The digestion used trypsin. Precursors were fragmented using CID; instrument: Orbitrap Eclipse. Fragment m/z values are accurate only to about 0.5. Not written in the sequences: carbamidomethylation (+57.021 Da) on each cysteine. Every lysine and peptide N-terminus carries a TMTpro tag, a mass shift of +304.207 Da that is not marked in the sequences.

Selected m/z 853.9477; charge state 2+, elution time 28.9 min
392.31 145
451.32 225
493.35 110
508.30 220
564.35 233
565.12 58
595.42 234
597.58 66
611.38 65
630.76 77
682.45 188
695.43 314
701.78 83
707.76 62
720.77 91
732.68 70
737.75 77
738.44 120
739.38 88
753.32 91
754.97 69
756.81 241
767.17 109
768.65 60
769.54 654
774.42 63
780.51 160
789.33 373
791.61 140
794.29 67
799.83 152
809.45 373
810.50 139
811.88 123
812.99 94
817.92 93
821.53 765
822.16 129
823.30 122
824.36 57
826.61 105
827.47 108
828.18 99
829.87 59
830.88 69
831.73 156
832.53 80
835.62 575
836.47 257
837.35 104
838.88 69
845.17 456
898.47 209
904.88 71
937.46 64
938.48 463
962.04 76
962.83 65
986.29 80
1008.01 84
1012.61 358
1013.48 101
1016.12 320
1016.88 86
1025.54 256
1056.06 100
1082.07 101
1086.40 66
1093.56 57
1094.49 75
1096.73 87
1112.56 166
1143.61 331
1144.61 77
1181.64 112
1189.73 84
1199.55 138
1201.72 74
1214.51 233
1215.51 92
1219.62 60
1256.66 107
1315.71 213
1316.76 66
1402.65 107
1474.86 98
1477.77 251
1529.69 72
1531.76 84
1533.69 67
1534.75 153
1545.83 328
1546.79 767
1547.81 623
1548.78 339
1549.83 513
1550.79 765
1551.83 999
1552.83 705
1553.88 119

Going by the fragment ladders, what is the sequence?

With a charge of 2+, the precursor at m/z 853.9477 amounts to 1705.881 Da as a neutral molecule.

With water plus a proton (19.018) as the starting point, the y ladder from the C-terminus reads:
y1 451.32: +432.30 = K(+304.21)
y2 508.30: +56.98 = G
y3 595.42: +87.12 = S
y4 682.45: +87.03 = S
y5 769.54: +87.09 = S
y6 898.47: +128.93 = E
y7 1012.61: +114.14 = N
y8 1143.61: +131.00 = M
y9 1214.51: +70.90 = A
y10 1315.71: +101.20 = T
What remains between the final y ion and the whole peptide (MH+)? 391.18 = S with the terminal +304.21

b series, N-terminal end first, starting from the mass of a proton (1.007):
b1 392.31: +391.30 = S with the terminal +304.21
b2 493.35: +101.04 = T
b3 564.35: +71.00 = A
b4 695.43: +131.08 = M
b5 809.45: +114.02 = N
b6 938.48: +129.03 = E
b7 1025.54: +87.06 = S
b8 1112.56: +87.02 = S
b9 1199.55: +86.99 = S
b10 1256.66: +57.11 = G
Remaining mass between the last b ion and MH+ - H2O: 432.22 = K(+304.21)

Result: STAMNESSSGK, 1705.880 Da (calculated).

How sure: confident, 99%
Identified fragments: 392.31 is b1, 451.32 is y1, 493.35 is b2, 508.30 is y2, 564.35 is b3, 595.42 is y3, 682.45 is y4, 695.43 is b4, 769.54 is y5, 809.45 is b5, 810.50 is b5 M+1, 845.17 is p-H2O 2+, 898.47 is y6, 938.48 is b6, 1012.61 is y7, 1013.48 is y7 M+1, 1025.54 is b7, 1094.49 is b8-H2O, 1112.56 is b8, 1143.61 is y8, 1144.61 is y8 M+1, 1181.64 is b9-H2O, 1199.55 is b9, 1214.51 is y9, 1215.51 is y9 M+1, 1256.66 is b10, 1315.71 is y10, 1316.76 is y10 M+1